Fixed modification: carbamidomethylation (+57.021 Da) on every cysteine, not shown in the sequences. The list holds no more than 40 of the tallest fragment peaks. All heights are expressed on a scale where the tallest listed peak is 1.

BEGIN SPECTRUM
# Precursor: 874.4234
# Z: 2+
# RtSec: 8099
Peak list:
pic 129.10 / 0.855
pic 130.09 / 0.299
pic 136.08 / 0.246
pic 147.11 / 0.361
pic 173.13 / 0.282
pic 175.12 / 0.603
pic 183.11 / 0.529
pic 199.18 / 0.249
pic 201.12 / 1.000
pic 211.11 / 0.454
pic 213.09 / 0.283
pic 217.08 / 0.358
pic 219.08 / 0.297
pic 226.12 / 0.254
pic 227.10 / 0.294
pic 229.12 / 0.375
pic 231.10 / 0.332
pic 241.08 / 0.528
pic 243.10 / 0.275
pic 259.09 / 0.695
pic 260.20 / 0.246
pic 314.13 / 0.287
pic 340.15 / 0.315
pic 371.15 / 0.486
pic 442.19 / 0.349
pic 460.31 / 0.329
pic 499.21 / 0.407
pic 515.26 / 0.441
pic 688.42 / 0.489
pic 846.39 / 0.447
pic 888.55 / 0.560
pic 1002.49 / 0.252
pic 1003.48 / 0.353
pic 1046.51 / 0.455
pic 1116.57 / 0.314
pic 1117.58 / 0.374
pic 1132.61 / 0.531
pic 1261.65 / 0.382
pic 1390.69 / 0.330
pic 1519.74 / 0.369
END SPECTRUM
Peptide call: EVEEEDESILDTVIK (prob. 99%)
Mods: none
Formula: C74H122N16O32
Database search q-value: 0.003
Protein: Complexin-1 (CPLX1, H9FP10)
Taxon: Macaca mulatta
Observed mass: 1746.832 Da
Specificity: one end was not made by the enzyme
Residues whose order the peaks leave open: E1-V2, D6-E7, S8-I9, L10-D11, T12-V13
Fragment assignments: y1 (147.11) | y2 (260.20) | y4 (460.31) | y6 (688.42) | y8 (888.55) | y10 (1132.61) | y11 (1261.65) | y12 (1390.69) | y13 (1519.74) | b2 (229.12) | y1-H2O (129.10) | y1-NH3 (130.09) | b2-H2O (211.11) | b3-H2O (340.15) | a2 (201.12)

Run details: Species in the dataset: Macaca mulatta and Rattus norvegicus. Conditions of this sample: material: dorsolateral prefrontal cortex; time: 28.6 years of age; age group: aged; extract: heat-stable fraction, total lysate (unenriched). Protease: trypsin. The spectra were recorded on Q Exactive.